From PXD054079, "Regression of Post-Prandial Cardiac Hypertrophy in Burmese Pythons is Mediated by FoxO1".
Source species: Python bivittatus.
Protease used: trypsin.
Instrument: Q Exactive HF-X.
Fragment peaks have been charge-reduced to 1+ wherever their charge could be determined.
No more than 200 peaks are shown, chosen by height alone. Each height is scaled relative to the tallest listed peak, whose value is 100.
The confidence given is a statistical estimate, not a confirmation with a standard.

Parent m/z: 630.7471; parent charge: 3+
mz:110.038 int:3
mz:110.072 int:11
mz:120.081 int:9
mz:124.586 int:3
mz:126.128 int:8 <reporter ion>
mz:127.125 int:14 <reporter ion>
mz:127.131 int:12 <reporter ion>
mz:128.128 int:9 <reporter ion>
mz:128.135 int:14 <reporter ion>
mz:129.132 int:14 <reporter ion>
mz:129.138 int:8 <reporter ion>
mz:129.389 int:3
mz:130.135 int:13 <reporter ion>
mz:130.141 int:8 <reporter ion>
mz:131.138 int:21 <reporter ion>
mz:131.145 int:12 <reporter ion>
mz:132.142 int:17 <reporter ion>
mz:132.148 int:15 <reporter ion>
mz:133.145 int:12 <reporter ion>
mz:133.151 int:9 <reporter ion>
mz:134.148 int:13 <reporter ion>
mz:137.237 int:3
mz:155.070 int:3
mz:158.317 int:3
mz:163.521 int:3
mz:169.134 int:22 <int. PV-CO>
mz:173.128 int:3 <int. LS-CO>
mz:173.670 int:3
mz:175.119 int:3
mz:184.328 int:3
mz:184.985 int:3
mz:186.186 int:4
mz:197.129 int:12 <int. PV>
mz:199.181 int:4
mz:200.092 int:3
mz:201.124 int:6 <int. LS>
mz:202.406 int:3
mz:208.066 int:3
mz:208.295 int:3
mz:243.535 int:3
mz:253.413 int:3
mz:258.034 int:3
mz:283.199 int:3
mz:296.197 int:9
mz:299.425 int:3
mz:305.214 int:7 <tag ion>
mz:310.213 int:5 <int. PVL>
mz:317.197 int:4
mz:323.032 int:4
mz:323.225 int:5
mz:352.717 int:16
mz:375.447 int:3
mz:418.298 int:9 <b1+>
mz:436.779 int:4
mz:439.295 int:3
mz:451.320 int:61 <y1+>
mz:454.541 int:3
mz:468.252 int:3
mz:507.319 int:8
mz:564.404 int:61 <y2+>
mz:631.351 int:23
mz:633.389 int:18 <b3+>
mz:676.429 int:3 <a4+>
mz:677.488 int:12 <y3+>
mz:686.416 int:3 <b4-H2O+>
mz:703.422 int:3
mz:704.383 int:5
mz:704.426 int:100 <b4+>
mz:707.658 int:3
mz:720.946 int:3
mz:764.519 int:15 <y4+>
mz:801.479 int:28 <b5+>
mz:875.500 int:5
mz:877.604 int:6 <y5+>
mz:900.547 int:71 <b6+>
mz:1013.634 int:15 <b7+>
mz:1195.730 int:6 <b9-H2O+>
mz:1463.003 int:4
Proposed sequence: (tmtpro)-LSQAPVLLSLLK(tmtpro)
Confidence in the match: 99%
Modified residues: a TMTpro tag on the N-terminus and a TMTpro tag on K12 | Chemical formula: C76[13C]14H158N16[15N]4O22 | Precursor error: -0.8 ppm | Explained intensity: 77% | Backbone bonds with an ion: 10 of 11 | Protein: Hamartin (TSC1, A0A9F2QUC0) | Protein positions: 107-118 | Taxon: Python bivittatus | Observed mass: 1889.219 Da | Order not shown by the fragments: S2-Q3